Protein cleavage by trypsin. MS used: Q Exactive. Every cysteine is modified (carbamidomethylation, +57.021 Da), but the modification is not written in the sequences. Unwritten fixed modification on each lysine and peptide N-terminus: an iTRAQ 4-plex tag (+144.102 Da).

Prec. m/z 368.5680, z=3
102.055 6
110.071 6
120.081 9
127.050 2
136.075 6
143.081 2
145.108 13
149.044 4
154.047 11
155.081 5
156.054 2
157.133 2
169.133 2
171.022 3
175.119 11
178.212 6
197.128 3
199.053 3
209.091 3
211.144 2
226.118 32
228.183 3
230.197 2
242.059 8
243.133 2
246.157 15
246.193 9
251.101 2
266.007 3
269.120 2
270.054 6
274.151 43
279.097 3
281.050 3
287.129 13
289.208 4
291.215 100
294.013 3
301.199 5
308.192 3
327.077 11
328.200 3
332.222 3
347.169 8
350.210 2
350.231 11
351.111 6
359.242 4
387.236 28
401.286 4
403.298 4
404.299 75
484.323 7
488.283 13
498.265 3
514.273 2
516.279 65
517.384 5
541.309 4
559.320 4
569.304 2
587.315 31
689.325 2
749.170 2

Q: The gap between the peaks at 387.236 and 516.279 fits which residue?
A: Here the gap is 129.043, a match for glutamate (E) with its residue mass of 129.043.

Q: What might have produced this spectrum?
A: ELEALLK
Confidence in the match: probable, 95%

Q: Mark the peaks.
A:
102.055 → immonium E
145.108 → whole tag
243.133 → internal LE
246.157 → a1
274.151 → b1
291.215 → y1
350.231 → y5-H2O^2+
387.236 → b2
404.299 → y2
488.283 → a3
498.265 → b3-H2O
516.279 → b3
517.384 → y3
559.320 → a4
569.304 → b4-H2O
587.315 → b4

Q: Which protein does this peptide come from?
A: Dihydroorotate dehydrogenase (quinone), mitochondrial (Dhodh, O35435), residues 372 to 378 (other genes whose proteins hold it: 1).

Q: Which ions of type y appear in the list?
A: y1, y2 and y3.